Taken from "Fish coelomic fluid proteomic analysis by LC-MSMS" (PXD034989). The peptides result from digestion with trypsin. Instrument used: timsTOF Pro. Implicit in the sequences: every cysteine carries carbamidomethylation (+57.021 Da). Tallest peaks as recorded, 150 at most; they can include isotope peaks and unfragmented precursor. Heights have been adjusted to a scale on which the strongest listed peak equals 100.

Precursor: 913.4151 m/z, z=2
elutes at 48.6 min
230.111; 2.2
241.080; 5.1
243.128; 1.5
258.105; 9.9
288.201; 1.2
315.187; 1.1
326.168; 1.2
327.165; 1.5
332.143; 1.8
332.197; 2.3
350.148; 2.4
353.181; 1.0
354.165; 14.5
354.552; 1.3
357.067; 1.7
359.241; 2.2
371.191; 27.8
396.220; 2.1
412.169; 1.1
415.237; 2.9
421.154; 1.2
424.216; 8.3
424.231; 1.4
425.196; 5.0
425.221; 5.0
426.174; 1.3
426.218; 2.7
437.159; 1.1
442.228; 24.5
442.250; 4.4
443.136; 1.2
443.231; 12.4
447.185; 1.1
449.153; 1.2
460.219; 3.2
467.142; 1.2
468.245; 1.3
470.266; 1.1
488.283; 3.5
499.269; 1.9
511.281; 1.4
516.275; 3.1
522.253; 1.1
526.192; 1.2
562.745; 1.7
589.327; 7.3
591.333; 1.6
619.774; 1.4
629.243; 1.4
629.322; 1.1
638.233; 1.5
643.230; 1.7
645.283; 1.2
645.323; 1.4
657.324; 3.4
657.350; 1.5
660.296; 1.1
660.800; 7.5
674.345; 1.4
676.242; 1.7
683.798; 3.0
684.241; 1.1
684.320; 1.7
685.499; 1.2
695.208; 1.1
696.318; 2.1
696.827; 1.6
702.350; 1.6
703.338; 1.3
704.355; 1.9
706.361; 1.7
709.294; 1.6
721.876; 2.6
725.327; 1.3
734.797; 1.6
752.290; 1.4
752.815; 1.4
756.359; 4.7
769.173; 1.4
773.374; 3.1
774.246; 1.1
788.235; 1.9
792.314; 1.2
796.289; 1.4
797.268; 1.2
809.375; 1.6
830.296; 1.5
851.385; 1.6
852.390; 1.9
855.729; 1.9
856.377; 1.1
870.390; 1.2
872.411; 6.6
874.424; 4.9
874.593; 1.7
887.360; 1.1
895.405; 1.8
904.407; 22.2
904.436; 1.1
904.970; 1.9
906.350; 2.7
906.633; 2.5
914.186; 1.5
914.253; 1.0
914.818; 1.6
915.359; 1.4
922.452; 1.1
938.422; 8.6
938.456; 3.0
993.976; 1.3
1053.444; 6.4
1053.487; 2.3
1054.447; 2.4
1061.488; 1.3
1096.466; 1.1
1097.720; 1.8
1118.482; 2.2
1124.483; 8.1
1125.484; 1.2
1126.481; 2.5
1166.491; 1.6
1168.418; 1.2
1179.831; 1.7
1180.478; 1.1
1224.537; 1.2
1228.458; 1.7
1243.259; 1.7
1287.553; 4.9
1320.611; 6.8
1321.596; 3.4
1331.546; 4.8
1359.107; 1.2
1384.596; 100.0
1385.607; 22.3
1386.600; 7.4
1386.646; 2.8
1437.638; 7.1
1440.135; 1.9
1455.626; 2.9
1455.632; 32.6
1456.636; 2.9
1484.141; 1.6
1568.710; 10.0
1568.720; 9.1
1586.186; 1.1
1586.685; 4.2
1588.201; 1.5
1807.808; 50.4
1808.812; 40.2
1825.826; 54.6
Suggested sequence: QELAPYADSM[Oxidation]DTEALR (high)
Modifications: oxidation on M10
Calculated monoisotopic mass: 1824.8200 Da
Precursor mass error: -2.4 ppm
Explained intensity: 60%
Backbone bonds with an ion: 13 of 15
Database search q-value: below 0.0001
From protein: Apolipoprotein A-I-like (LOC116042665, A0A8D0A1Z6)
Neutral mass: 1824.816 Da
Annotation: y2 = 288.201; y3 = 359.241; y4 = 488.283; y5 = 589.327; y6 = 704.355; y7 = 851.385; y8 = 938.422; y9 = 1053.444; y10 = 1124.483; y10^2 = 562.745; y11 = 1287.553; y12 = 1384.596; y13 = 1455.632; y14 = 1568.720; b2 = 258.105; b3 = 371.191; b4 = 442.228; b6 = 702.350; b7 = 773.374; y4-H2O = 470.266; y8-CH4SO = 874.424; y12-H2O^2 = 683.798; y13-H2O = 1437.638; b2-NH3 = 241.080; b3-H2O = 353.181; b3-NH3 = 354.165; b4-H2O = 424.216; b4-NH3 = 425.196; b5-NH3 = 522.253; b7-NH3 = 756.359; b8-H2O = 870.390; a2 = 230.111; a6 = 674.345; precursor-H2O^2 = 904.407; precursor = 1825.826; int(PYAD) = 447.185; b4-H2O iso1 = 425.221; b4 iso1 = 443.231; y9 iso1 = 1054.447; y10 iso1 = 1125.484; y12 iso1 = 1385.607; y12 iso2 = 1386.600; y13 iso1 = 1456.636